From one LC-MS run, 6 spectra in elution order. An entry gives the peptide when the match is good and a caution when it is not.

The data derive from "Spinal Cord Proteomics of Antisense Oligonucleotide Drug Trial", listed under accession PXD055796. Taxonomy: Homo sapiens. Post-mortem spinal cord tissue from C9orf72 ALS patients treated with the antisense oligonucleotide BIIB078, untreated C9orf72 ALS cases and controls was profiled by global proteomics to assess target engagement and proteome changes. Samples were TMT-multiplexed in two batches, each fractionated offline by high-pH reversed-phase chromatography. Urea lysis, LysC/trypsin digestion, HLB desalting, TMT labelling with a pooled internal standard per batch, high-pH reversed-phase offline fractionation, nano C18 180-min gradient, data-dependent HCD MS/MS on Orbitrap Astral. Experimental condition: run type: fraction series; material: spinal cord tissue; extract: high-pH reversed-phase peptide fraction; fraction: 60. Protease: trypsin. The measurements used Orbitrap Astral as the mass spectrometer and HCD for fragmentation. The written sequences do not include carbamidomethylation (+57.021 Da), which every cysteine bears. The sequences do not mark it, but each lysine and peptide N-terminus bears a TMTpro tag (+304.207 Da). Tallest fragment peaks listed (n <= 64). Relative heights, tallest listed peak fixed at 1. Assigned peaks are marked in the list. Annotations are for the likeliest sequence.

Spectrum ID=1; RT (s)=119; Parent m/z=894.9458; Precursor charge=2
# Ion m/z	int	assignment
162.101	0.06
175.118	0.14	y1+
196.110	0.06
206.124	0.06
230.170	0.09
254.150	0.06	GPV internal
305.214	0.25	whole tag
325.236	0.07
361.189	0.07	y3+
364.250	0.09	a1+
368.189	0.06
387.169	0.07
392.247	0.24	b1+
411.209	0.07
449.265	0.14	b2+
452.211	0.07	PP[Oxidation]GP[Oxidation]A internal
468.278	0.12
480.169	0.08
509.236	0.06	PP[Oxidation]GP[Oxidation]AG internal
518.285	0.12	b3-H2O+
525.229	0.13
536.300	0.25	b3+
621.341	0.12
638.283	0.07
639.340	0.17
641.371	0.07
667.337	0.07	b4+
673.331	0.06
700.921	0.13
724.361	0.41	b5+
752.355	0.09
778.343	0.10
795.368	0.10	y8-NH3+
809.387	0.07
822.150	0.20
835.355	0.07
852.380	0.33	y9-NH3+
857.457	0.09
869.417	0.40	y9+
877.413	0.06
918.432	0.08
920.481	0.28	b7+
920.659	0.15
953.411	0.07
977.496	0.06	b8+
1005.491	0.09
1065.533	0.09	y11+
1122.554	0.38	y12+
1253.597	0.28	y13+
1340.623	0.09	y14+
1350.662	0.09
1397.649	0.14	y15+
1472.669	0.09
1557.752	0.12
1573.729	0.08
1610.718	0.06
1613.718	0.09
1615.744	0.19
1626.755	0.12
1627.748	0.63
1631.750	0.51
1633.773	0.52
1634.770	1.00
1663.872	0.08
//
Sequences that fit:
1. SGSMGPVGPP[Oxidation]GP[Oxidation]AGER, probability 0.35
2. SGSMGPVGP[Oxidation]P[Oxidation]GPAGER, probability 0.35
These differ only in where the modification sits.

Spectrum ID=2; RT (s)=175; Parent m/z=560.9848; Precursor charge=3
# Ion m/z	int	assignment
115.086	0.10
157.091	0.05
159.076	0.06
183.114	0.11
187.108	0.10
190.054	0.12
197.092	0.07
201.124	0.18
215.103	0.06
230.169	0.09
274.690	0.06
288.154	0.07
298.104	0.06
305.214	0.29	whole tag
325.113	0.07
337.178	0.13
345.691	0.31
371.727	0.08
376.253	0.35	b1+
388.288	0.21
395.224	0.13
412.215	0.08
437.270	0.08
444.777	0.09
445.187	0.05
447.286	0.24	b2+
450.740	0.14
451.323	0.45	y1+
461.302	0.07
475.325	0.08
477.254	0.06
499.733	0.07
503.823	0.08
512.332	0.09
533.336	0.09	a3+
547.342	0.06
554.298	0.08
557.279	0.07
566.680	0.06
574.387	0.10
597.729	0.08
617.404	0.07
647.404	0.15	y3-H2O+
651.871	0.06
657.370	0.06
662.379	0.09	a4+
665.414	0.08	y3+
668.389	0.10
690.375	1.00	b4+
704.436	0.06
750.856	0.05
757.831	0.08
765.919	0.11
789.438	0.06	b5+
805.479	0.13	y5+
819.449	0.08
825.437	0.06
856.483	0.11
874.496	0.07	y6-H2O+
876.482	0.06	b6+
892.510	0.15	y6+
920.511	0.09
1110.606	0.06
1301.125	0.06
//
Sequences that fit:
1. AANEVSS[Dehydrated]ADVK, probability 0.45
2. AANEVSSAD[Dehydrated]VK, probability 0.40
These differ only in where the modification sits.

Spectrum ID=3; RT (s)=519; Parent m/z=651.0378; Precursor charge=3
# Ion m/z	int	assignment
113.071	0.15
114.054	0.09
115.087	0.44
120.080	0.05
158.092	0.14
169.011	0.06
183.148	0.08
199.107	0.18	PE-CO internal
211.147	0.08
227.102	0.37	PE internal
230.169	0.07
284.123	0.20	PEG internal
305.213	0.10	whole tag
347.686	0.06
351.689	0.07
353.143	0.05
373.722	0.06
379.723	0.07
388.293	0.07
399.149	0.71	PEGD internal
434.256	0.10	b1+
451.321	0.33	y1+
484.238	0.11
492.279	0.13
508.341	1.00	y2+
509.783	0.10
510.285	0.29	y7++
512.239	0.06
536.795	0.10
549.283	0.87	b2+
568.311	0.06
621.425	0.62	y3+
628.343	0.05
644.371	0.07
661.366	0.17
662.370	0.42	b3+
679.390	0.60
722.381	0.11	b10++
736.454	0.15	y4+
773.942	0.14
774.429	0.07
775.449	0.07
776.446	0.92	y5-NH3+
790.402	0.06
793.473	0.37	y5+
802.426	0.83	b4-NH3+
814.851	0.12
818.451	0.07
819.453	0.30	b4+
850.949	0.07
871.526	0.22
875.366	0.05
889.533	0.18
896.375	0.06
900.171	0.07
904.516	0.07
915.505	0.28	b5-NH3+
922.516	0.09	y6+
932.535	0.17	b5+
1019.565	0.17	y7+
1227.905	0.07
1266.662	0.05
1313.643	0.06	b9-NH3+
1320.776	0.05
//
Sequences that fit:
1. EDLR[Deamidated]LPEGDLGK, probability 0.90
Mass error: -0.2 ppm
Explained intensity: 66%
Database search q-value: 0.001

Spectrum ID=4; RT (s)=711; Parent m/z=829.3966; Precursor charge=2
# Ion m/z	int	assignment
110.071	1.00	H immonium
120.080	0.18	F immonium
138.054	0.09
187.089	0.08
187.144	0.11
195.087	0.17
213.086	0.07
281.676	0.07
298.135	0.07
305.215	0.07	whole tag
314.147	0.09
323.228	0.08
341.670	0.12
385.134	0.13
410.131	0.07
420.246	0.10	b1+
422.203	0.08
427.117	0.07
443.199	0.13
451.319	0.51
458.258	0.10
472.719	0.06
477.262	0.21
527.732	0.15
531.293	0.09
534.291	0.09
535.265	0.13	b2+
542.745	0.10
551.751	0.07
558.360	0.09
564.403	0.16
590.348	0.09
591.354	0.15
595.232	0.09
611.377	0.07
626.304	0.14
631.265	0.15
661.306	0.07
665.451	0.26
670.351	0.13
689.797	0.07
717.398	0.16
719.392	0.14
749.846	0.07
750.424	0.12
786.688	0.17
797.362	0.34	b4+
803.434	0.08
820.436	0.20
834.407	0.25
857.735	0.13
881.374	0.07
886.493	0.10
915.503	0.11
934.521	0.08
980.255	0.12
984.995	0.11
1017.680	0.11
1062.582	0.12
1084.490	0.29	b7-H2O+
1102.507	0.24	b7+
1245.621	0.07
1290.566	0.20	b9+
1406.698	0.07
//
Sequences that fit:
1. DDFDFGTMGHVI, probability 0.55

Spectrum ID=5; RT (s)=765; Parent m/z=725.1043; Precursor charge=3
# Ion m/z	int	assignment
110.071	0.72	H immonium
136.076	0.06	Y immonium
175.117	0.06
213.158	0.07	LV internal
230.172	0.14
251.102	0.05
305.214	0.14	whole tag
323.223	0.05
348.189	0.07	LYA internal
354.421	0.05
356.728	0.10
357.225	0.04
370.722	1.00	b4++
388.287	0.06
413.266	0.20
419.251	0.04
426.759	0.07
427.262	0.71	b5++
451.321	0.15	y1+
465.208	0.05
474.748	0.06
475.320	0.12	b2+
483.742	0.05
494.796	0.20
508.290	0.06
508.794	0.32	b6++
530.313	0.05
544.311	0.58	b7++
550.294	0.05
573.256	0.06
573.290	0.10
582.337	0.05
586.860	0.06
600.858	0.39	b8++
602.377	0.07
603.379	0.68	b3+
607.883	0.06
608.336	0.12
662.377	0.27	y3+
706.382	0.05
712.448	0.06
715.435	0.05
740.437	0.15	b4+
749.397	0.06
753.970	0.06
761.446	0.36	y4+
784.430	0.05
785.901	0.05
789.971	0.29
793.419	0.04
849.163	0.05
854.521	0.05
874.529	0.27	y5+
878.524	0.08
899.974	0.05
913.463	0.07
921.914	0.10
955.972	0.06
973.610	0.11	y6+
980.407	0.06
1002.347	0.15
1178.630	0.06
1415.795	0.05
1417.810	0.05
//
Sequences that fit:
1. GLQHLYALVLVN[Ammonia-loss]NK, probability 0.35
2. GLQHLYALVLVNN[Ammonia-loss]K, probability 0.35
These differ only in where the modification sits.

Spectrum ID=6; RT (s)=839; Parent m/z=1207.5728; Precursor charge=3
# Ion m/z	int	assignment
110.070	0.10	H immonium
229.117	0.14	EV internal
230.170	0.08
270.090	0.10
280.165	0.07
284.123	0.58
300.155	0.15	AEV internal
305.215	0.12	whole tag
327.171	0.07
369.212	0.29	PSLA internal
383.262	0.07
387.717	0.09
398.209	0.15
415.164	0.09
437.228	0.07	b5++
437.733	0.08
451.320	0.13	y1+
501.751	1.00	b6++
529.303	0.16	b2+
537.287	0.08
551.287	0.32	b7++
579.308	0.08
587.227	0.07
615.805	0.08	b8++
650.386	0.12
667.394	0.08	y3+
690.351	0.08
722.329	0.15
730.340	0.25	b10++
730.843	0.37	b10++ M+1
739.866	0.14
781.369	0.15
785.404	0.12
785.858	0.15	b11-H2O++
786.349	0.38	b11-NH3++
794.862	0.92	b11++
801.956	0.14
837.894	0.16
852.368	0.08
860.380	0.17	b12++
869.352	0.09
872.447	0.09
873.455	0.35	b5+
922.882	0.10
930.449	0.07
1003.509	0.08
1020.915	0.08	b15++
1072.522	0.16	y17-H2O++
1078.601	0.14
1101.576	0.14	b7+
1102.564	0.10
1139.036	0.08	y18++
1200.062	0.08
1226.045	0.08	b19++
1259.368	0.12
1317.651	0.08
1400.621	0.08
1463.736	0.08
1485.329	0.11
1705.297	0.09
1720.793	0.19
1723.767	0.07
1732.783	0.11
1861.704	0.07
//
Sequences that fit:
1. SHCIAEVENDEMPADLPSLAADFVESK plus a calcium ion in place of two protons (+37.947 Da), site not determined, probability 0.90